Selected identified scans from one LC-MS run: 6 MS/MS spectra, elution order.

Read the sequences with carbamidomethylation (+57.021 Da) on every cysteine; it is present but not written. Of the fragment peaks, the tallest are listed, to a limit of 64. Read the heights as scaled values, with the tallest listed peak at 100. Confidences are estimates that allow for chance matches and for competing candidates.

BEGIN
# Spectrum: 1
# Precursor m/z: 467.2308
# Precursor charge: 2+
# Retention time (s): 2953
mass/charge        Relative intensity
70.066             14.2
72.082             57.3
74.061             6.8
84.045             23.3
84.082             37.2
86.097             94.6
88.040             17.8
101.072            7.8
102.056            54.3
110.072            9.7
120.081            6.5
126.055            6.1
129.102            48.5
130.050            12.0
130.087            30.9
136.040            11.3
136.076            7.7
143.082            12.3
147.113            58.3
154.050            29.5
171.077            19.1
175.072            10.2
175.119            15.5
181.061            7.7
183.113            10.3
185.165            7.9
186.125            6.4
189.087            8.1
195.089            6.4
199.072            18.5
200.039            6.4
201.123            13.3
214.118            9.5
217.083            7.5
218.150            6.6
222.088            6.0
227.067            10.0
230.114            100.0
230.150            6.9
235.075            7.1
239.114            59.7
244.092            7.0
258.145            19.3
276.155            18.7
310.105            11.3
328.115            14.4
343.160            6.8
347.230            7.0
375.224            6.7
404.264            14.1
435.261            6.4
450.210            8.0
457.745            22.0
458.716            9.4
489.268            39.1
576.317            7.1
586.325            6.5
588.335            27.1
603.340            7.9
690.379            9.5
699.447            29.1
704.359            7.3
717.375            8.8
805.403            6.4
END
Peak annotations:
* 72.082 = imm. V
* 84.045 = imm. E-H2O
* 84.082 = imm. K-NH3
* 102.056 = a1+
* 129.102 = y1-H2O+
* 130.087 = y1-NH3+
* 147.113 = y1+
* 189.087 = a2+
* 199.072 = b2-H2O+
* 217.083 = b2+
* 258.145 = y2-H2O+
* 276.155 = y2+
* 328.115 = b3-H2O+
* 343.160 = int. EVN
* 375.224 = y3+
* 458.716 = parent-NH3++
* 489.268 = y4+
* 588.335 = y5+
* 717.375 = y6+
Best candidate: ESEVNVEK 0.99
Error: +2.1 ppm; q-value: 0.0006

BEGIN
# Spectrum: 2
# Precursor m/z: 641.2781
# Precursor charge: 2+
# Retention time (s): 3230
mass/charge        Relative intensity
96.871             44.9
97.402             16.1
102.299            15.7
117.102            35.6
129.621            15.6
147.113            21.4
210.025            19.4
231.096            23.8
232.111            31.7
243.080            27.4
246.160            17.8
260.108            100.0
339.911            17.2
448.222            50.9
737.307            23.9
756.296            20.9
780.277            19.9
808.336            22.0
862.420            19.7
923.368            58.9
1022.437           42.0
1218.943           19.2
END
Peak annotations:
* 147.113 = y1+
* 232.111 = a2+
* 260.108 = b2+
* 448.222 = y4+
* 737.307 = y7+
* 808.336 = y8+
* 923.368 = y9+
* 1022.437 = y10+
Best candidate: VCVDASSDPM[Oxidation]GK 0.99
Error: +3.1 ppm; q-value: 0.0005

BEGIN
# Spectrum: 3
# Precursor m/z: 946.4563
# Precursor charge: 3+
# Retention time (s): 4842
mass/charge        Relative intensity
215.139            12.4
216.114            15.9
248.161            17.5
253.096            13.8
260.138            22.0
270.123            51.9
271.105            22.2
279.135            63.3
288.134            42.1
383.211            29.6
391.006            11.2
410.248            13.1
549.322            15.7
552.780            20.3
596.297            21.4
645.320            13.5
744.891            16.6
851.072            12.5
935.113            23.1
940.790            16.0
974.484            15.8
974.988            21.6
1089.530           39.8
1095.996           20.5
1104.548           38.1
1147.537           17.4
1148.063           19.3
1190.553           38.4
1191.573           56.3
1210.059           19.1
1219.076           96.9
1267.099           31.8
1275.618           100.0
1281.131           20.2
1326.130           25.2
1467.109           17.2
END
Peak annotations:
* 215.139 = int. TI
* 248.161 = y2+
* 260.138 = a2+
* 270.123 = b2-H2O+
* 288.134 = b2+
* 383.211 = b3-H2O+
* 549.322 = y5+
* 552.780 = y10++
* 596.297 = y11++
* 744.891 = y14++
* 940.790 = parent-NH3+++
* 974.484 = y18++
* 974.988 = y18++ isotope
* 1089.530 = y20++
* 1104.548 = y10+
* 1190.553 = y22++
* 1191.573 = y11+
* 1210.059 = y23-H2O++
* 1219.076 = y23++
* 1267.099 = y24-NH3++
* 1275.618 = y24++
* 1326.130 = y25++
Best candidate: WTIGSDTESSREPSISPNENTTSITK 0.90
Error: +3.8 ppm; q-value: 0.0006

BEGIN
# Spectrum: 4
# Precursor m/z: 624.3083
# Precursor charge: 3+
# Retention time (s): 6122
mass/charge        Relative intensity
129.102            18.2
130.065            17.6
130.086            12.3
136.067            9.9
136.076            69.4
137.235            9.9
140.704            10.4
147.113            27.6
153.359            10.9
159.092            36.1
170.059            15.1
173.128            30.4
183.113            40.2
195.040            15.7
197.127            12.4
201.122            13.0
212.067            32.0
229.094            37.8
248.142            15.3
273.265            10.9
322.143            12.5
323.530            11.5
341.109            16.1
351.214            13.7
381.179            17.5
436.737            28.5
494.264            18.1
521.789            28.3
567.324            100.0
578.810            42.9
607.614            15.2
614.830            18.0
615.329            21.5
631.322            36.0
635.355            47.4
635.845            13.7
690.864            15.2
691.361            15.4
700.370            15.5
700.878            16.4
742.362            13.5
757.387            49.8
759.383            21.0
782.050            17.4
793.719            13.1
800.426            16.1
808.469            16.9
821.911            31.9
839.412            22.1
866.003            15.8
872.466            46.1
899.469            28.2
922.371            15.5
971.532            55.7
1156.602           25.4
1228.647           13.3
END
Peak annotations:
* 129.102 = y1-H2O+
* 130.086 = y1-NH3+
* 147.113 = y1+
* 212.067 = b2-NH3+
* 229.094 = b2+
* 341.109 = b3-NH3+
* 381.179 = y3+
* 436.737 = y7++
* 494.264 = y4+
* 521.789 = y9++
* 567.324 = y5-CH4SO+
* 578.810 = y10++
* 631.322 = y5+
* 635.355 = y11++
* 690.864 = y12-H2O++
* 691.361 = y12-NH3++
* 742.362 = y6-NH3+
* 757.387 = y13++
* 759.383 = y6+
* 808.469 = y7-CH4SO+
* 821.911 = y14++
* 872.466 = y7+
* 971.532 = y8+
* 1156.602 = y10+
Best candidate: NNEDELNAVIQHLM[Oxidation]SK 0.90
Error: +7.5 ppm; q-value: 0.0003

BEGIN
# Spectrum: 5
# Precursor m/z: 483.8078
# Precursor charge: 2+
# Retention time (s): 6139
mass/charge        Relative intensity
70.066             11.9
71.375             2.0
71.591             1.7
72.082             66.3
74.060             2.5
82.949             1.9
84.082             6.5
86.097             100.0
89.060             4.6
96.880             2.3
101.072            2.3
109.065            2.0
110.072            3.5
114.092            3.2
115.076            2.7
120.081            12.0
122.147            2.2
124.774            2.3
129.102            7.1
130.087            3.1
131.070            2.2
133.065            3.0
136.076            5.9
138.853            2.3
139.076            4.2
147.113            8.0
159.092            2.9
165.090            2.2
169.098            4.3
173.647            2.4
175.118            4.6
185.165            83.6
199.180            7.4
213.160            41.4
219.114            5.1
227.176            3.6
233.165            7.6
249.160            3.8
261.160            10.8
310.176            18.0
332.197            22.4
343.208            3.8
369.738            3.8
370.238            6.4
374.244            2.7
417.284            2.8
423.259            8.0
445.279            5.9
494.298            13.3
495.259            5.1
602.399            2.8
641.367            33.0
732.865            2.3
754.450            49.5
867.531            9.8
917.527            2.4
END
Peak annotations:
* 72.082 = imm. V
* 84.082 = imm. K-NH3
* 86.097 = imm. L/I
* 120.081 = imm. F
* 129.102 = y1-H2O+
* 130.087 = y1-NH3+
* 136.076 = imm. Y
* 147.113 = y1+
* 185.165 = a2+
* 199.180 = int. LI-CO
* 213.160 = b2+
* 219.114 = int. FA
* 227.176 = int. LI
* 233.165 = int. IF-CO
* 261.160 = int. IF
* 310.176 = y2+
* 332.197 = int. IFA
* 374.244 = int. LIF
* 423.259 = y3+
* 445.279 = int. LIFA
* 494.298 = y4+
* 495.259 = int. FALY
* 641.367 = y5+
* 754.450 = y6+
* 867.531 = y7+
Best candidate: VLIFALYK 0.99
Error: +6.3 ppm; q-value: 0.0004

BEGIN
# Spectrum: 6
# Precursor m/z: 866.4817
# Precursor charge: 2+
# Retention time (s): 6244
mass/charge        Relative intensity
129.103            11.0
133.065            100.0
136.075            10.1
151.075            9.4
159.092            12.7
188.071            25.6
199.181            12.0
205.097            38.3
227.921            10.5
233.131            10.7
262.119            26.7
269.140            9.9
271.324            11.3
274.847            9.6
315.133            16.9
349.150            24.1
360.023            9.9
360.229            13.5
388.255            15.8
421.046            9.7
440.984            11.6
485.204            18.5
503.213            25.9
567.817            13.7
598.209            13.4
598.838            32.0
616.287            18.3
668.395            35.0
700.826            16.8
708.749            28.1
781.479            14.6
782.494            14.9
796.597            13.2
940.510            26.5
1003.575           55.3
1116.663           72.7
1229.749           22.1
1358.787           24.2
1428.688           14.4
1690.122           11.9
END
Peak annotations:
* 129.103 = y1-H2O+
* 388.255 = y4+
* 485.204 = b5-H2O+
* 503.213 = b5+
* 616.287 = b6+
* 1003.575 = y10+
* 1116.663 = y11+
* 1229.749 = y12+
* 1358.787 = y13+
Best candidate: STGQEIITNLSTVAGLK 0.90
Error: +4.3 ppm; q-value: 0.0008

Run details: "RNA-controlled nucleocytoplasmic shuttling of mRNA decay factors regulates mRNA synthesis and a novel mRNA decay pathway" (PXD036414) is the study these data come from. Sample organism: Saccharomyces cerevisiae. The sample: treatment: anti-FLAG pull-down (bait Xrn1-FLAG); extract: SDS-PAGE in-gel tryptic digest. Protease for the digest: trypsin. The fragmentation method was HCD, and the measurements were made on Q Exactive.